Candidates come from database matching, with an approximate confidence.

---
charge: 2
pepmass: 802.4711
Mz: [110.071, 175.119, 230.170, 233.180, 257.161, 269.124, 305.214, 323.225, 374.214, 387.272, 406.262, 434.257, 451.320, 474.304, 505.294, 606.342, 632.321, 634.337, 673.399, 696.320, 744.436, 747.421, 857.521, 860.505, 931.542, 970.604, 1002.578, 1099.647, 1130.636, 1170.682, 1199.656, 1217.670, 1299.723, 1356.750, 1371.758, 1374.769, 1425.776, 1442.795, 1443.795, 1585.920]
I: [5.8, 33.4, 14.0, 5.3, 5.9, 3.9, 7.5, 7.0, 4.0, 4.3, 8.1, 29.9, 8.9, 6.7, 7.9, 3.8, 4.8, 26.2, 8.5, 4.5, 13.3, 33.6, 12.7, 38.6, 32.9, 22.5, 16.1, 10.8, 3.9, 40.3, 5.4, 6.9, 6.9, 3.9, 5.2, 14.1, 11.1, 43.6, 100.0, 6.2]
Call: (tmtpro)-EAELLAAQSLVR (prob. 99%)
Mods: a TMTpro tag on the N-terminus
Monoisotopic mass: 1602.9266 Da
Precursor mass error: +0.7 ppm
Share of listed intensity explained: 60%
Backbone bonds with an ion: 10 of 11
From protein: Huntingtin-interacting protein 1-related protein (Hip1r, Q9JKY5)
Protein's organism: Mus musculus
Observed mass: 1602.928 Da
Order not shown by the fragments: L10-V11
Peak labels:
175.119: y1
387.272: y3
474.304: y4
673.399: y6
744.436: y7
857.521: y8
970.604: y9
1099.647: y10
1170.682: y11
434.257: b1
505.294: b2
634.337: b3
747.421: b4
860.505: b5
931.542: b6
1002.578: b7
1130.636: b8
1217.670: b9
257.161: y2-NH3
1199.656: b9-H2O
406.262: a1
606.342: a3
305.214: cleaved tag

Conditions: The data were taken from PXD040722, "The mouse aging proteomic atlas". The biological source of the sample is Mus musculus. Sample details: strain: C57BL/6J; genotype: wild type; mixed in run: ages 6, 15, 24 and 30 months. The protein sample was treated with trypsin for digestion. The mass spectrometer used for acquisition was Orbitrap Fusion Lumos.